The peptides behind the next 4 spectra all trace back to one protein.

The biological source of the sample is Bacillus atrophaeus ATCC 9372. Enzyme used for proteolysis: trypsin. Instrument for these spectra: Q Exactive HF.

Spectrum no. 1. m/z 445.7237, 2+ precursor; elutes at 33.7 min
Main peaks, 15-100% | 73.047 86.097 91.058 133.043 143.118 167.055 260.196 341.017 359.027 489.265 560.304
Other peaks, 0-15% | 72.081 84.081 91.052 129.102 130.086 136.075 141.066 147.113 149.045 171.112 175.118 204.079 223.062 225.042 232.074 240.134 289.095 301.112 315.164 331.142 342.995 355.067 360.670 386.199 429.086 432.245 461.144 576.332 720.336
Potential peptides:
1. GLC(cam)AGGDIK (confidence 0.99)
Matched peaks: {"84.08": "K-NH3 immonium", "86.10": "L/I immonium", "129.10": "y1-H2O", "130.09": "y1-NH3", "133.04": "C(cam) immonium", "143.12": "a2", "147.11": "y1", "171.11": "b2", "260.20": "y2", "289.10": "internal C(cam)AG", "301.11": "internal AGGD", "331.14": "b3", "360.67": "y7^2", "432.25": "y4", "489.27": "y5", "560.30": "y6", "720.34": "y7"}

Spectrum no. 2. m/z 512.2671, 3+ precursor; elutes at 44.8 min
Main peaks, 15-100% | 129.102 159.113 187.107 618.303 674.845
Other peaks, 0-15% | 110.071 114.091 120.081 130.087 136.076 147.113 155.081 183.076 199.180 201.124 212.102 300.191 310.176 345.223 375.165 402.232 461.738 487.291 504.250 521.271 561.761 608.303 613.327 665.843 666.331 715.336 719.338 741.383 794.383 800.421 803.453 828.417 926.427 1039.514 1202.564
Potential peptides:
1. SVLIDRDQSPNYK (confidence 0.99)
Matched peaks: {"129.10": "y1-H2O", "130.09": "y1-NH3", "136.08": "Y immonium", "147.11": "y1", "159.11": "a2", "187.11": "b2", "212.10": "internal PN", "300.19": "b3", "310.18": "y2", "375.17": "internal PNY", "504.25": "y8^2", "521.27": "y4", "561.76": "y9^2", "608.30": "y5", "618.30": "y10^2", "665.84": "y11-H2O^2", "666.33": "y11-NH3^2", "674.85": "y11^2", "719.34": "y6-NH3"}

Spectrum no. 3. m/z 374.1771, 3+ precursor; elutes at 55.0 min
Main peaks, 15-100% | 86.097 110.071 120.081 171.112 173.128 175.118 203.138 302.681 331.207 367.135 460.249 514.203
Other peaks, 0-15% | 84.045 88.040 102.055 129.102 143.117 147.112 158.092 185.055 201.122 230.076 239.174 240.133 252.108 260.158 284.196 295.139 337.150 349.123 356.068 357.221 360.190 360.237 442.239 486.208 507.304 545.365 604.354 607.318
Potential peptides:
1. HNDFFEGVR (confidence 0.99)
Matched peaks: {"84.05": "E-H2O immonium", "88.04": "D immonium", "102.06": "E immonium", "110.07": "H immonium", "120.08": "F immonium", "158.09": "y1-NH3", "175.12": "y1", "230.08": "internal ND", "252.11": "b2", "331.21": "y3", "349.12": "b3-H2O", "367.14": "b3", "442.24": "y4-H2O", "460.25": "y4", "486.21": "a4", "514.20": "b4", "607.32": "y5"}

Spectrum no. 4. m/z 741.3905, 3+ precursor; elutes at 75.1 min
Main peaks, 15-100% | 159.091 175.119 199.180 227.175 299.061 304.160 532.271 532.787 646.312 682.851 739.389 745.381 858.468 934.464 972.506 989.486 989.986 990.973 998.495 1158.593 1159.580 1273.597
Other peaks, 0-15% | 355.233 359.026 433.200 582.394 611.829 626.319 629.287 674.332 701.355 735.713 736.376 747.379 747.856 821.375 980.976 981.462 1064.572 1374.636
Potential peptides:
1. LIQKVEHTDWNLVNVEER (confidence 0.99)
Matched peaks: {"159.09": "W immonium", "175.12": "y1", "199.18": "a2", "227.18": "b2", "304.16": "y2", "355.23": "b3", "433.20": "y3", "532.27": "y4", "532.79": "b9^2", "582.39": "b5", "629.29": "y5-NH3", "646.31": "y5", "674.33": "b11-NH3^2", "682.85": "b11^2", "735.71": "parent-NH3^3", "739.39": "b12^2", "745.38": "y6", "747.86": "y12-NH3^2", "858.47": "y7", "934.46": "y15^2", "972.51": "y8", "989.49": "y16-H2O^2", "989.99": "y16-NH3^2", "998.50": "y16^2", "1064.57": "b9", "1158.59": "y9"}

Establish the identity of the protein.
3-hydroxyisobutyryl-CoA hydrolase (BATR1942_02830, A0ABN3Z7M7).

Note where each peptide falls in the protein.
GLCAGGDIK (61-69), LIQKVEHTDWNLVNVEER (195-212), HNDFFEGVR (308-316), SVLIDRDQSPNYK (317-329).

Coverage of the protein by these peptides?
Out of 353 residues, 49; that is 14%.